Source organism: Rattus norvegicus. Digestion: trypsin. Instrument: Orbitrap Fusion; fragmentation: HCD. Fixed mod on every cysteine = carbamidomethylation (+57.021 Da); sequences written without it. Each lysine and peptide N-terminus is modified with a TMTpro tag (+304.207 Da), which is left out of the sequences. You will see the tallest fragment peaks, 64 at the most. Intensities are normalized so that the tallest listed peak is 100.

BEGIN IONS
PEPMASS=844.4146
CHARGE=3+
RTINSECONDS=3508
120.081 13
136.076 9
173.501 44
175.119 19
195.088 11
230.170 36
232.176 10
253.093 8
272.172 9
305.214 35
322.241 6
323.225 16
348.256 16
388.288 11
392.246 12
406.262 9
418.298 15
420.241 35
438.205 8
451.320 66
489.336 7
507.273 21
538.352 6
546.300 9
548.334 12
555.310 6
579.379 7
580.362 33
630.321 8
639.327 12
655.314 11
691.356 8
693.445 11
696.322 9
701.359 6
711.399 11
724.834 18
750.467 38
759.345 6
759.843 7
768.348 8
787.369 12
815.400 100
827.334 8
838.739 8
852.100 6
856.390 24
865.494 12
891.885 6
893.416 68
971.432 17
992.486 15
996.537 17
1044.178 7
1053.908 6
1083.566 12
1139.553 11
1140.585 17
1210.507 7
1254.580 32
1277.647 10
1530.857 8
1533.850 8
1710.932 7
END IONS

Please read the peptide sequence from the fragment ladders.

The precursor at m/z 844.4146, charge 3+, has a neutral mass of 2530.222 Da.

Reading the y ions from the C-terminus, with water plus a proton (19.018) as the start:
y1 451.320: +432.302 = K(+304.21)
y2 580.362: +129.042 = E
y3 693.445: +113.083 = L/I
y4 750.467: +57.022 = G
y5 865.494: +115.027 = D
y6 996.537: +131.043 = M
y7 1083.566: +87.029 = S
y8 1140.585: +57.019 = G
y9 1277.647: +137.062 = H
Taking the last y ion from MH+ leaves 1253.58 = a gap, not read here

b series, reading in from the N-terminus, initial value a proton (1.007):
b1 420.241: +419.234 = D with the terminal +304.21
b2 507.273: +87.032 = S
b4 691.356: +184.083 = possibly P + S (order not shown)
b6 893.416: +202.060 = possibly A + M, or D + S (order not shown)
b7 992.486: +99.070 = V
b8 1139.553: +147.067 = F
b9 1254.580: +115.027 = D

Result: DS<gap 184.083><gap 202.060>VFDHGSMDGLEK, incomplete where a mass is shown. Mass does not tell L from I, so L stands for either.

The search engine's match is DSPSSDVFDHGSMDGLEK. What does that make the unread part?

184.083 = PS (calculated 184.085)
202.060 = SD (calculated 202.059)
Peptide mass: 2530.214 Da (calculated).

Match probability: 0.99
Fragment matches: 451.320 [y1+], 580.362 [y2+], 693.445 [y3+], 750.467 [y4+], 865.494 [y5+], 996.537 [y6+], 1083.566 [y7+], 1140.585 [y8+], 1277.647 [y9+], 639.327 [y9++], 420.241 [b1+], 507.273 [b2+], 691.356 [b4+], 893.416 [b6+], 992.486 [b7+], 1139.553 [b8+], 1254.580 [b9+], 696.322 [b10++], 724.834 [b11++], 768.348 [b12++], 630.321 [y9-H2O++], 759.345 [b12-H2O++], 392.246 [a1+], 838.739 [parent-NH3+++], 195.088 [int(HG)], 253.093 [int(DH)], 120.081 [imm. F], 305.214 [intact tag], 759.843 [b12-H2O++ isotope]